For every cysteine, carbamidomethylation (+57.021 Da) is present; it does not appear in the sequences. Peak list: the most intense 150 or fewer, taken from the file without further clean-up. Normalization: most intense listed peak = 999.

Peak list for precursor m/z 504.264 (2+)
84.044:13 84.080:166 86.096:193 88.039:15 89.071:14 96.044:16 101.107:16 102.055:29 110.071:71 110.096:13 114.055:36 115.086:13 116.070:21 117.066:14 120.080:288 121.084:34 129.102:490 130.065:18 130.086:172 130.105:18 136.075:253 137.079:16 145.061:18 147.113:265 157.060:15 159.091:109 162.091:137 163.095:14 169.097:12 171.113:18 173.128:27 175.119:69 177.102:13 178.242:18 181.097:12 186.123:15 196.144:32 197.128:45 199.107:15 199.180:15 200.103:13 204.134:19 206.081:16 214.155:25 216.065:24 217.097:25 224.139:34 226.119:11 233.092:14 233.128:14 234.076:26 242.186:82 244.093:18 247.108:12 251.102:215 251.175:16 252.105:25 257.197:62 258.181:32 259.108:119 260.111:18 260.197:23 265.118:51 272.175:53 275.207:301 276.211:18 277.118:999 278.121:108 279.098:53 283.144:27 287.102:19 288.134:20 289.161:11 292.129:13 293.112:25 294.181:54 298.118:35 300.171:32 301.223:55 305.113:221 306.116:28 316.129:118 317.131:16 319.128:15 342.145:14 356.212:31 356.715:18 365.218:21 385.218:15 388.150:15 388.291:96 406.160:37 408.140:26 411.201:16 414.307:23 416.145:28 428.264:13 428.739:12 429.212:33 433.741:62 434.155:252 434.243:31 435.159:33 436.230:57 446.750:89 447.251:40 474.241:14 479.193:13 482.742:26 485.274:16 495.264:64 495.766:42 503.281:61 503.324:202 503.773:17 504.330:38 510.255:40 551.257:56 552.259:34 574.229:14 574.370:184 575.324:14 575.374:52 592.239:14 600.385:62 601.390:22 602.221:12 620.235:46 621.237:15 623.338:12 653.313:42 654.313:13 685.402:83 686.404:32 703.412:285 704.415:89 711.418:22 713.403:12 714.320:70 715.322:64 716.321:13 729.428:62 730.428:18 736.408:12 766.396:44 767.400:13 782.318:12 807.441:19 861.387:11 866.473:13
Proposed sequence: [Delta:H(2)C(2)]-DYEWIKK
Assignment confidence: fairly confident, 85%
Matched intensity: 62%
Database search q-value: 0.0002
Protein: Aminomethyltransferase (gcvT, A0A246ET92)
Protein positions: 121-127
Measured neutral mass: 1006.513 Da
Order taken from the database: none
Peaks accounted for:
277.118	a2
129.102	y1-H2O
275.207	y2
703.412	y5
147.113	y1
136.075	imm. Y
434.155	b3
305.113	b2
86.096	imm. L/I
574.370	y4
130.086	y1-NH3
84.080	imm. K-NH3
316.129	internal-EW
159.091	imm. W
278.121	a2 13C
388.291	y3
704.415	y5 13C
685.402	y5-H2O
242.186	internal-IK
257.197	y2-H2O
433.741	y6²⁺
272.175	internal-WI-CO
575.374	y4 13C
265.118	internal-YE-CO
620.235	b4
406.160	a3
114.055	a1
298.118	internal-EW-H2O
429.212	internal-EWI
435.159	b3 13C
300.171	internal-WI
258.181	y2-NH3
686.404	y5-H2O 13C
434.243	y6²⁺ 13C
102.055	imm. E
306.116	b2 13C
416.145	b3-H2O
293.112	internal-YE
288.134	internal-EW-CO
287.102	b2-H2O
276.211	y2 13C
130.105	y1-H2O 13C
101.107	imm. K
137.079	imm. Y 13C
411.201	internal-EWI-H2O
317.131	internal-EW 13C
621.237	b4 13C
88.039	imm. D
592.239	a4
866.473	y6
479.193	internal-YEW
428.264	internal-WIK
84.044	imm. E-H2O
602.221	b4-H2O

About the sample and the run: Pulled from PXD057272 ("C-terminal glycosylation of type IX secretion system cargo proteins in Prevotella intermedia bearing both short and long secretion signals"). organism=Prevotella intermedia ATCC 25611 = DSM 20706. The study characterises C-terminal glycosylation and signal cleavage of type IX secretion system cargo proteins in Prevotella intermedia, which carry short or long C-terminal signal domains. Membrane and outer membrane vesicle fractions were partially deglycosylated, separated by SDS-PAGE into gel segments and analysed by LC-MS/MS; culture fluid proteins below 10 kDa were analysed to locate cleavage sites. Experimental condition: strain: ATCC 25611; medium: brain-heart infusion and tryptic soy broth with hemin, vitamin K and cysteine; time: 24 h growth. For digestion, trypsin was used. The spectra were recorded on Orbitrap Fusion Lumos.